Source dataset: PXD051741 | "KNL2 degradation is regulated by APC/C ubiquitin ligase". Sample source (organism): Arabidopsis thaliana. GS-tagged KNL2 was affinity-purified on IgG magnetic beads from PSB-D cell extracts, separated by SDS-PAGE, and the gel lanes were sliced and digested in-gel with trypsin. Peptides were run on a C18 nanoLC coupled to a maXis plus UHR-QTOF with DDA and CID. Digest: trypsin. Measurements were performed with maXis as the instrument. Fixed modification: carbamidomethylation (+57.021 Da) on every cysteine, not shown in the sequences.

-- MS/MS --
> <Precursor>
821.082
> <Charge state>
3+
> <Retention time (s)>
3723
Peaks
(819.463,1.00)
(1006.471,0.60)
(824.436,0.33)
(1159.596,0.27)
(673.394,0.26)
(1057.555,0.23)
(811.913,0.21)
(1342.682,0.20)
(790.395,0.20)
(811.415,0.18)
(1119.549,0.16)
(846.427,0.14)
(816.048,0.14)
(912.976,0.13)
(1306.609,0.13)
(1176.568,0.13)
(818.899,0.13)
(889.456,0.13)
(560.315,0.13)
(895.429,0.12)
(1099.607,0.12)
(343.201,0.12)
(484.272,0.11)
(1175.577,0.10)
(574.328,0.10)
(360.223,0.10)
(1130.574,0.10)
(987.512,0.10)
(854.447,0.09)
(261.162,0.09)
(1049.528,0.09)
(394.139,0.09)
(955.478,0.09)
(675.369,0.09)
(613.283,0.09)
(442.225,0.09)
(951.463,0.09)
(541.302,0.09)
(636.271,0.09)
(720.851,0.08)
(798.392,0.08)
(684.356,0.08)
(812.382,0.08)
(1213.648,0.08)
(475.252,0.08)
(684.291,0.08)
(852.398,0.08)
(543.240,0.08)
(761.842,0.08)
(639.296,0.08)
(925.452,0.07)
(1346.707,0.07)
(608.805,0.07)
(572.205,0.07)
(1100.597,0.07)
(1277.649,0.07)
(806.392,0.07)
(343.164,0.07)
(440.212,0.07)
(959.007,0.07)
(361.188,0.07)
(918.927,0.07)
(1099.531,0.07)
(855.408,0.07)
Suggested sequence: IFVLAEPATDVEGLSEDSIQEAK 90%
Theoretical neutral mass: 2460.2272 Da
Bonds covered: 10 of 22
Stretches of unproven order: I1-F2, L4-E6, P7-D10, V11-E12, S15-E16, S18-I19, Q20-K23
Ion assignments:
m/z 261.162: b2
m/z 360.223: b3
m/z 475.252: y4
m/z 613.283: int. PATDVE
m/z 673.394: b6
m/z 675.369: y6
m/z 790.395: y7
m/z 1006.471: y9
m/z 1057.555: b10
m/z 1119.549: y10
m/z 1176.568: y11
m/z 1342.682: b13